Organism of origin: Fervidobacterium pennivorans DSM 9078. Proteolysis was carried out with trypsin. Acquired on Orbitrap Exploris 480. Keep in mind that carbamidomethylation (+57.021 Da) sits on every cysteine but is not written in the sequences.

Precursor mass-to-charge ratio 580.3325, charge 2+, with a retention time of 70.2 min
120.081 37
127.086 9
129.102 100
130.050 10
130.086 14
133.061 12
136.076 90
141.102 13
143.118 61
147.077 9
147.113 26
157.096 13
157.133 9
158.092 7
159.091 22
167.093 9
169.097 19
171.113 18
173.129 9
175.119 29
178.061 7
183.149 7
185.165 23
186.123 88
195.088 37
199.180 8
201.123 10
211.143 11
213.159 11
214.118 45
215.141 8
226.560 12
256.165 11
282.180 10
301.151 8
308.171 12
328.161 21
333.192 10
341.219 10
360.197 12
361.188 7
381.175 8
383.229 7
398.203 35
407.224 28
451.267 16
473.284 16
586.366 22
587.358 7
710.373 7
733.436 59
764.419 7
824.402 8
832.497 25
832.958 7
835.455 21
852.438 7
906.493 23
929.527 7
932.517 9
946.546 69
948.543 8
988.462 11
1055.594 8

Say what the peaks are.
[(120.081, "imm(F)"), (158.092, "y1-NH3"), (175.119, "y1"), (186.123, "a2"), (214.118, "b2"), (328.161, "b3"), (360.197, "y3"), (361.188, "internal NVF"), (473.284, "y4"), (586.366, "y5"), (733.436, "y6"), (832.497, "y7"), (929.527, "y8-NH3"), (946.546, "y8")]

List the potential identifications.
NVNVFLIANR, near certain
Looks chimeric with: GVVAAEEVLFK (2+), giving y1 147.113, b2 157.096, b3 256.165, y6 764.419, y7 835.455, y8 906.493